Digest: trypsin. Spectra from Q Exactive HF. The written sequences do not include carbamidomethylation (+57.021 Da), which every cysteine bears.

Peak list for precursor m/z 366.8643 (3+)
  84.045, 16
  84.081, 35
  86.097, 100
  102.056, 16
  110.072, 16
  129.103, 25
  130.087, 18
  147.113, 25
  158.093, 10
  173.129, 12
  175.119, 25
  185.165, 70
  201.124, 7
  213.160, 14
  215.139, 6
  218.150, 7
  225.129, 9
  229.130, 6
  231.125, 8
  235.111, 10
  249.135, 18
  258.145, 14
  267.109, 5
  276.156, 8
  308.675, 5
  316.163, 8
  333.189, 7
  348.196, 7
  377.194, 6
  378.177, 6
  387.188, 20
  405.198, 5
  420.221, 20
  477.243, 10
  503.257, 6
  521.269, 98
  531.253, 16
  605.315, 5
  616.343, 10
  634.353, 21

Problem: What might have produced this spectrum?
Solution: KHEVSIEEK (very strong)

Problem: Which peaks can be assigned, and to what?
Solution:
mz,ion
147.113,y(1) +K
276.156,y(2) +E
405.198,y(3) +E
605.315,y(5) +SI
129.103,y(1)-18
130.087,y(1)-17
258.145,y(2)-18
387.188,y(3)-18
249.135,b(2)-17
377.194,b(3)-18
378.177,b(3)-17
477.243,b(4)-17
84.045,immonium E-18
84.081,immonium K-17
86.097,immonium L/I
102.056,immonium E
110.072,immonium H

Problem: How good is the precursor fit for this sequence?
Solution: The error is -0.6 ppm, given a calculated m/z of 366.8645.

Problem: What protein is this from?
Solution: RNA-binding transcriptional accessory protein (AS572_13410, A0AAP7YS78), residues 133 to 141; it is shared, with other genes numbering 15.

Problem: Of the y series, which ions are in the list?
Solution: y1, y2, y3 and y5.